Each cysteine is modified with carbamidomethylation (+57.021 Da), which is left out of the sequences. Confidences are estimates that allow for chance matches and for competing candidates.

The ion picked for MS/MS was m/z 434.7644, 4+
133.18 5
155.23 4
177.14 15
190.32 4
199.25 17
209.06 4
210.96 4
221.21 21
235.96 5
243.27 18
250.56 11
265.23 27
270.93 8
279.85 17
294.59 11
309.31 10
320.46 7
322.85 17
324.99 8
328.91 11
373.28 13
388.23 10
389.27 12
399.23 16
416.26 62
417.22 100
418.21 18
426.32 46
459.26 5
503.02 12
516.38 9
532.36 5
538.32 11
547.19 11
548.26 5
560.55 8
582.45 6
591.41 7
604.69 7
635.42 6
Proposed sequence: no confident match
Neutral mass: 1735.028 Da

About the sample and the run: Taxonomy: Arabidopsis thaliana. The protein sample was treated with trypsin for digestion. The instrument in this experiment was LTQ Orbitrap Velos. The fragment scans are low resolution (about ±0.5 m/z).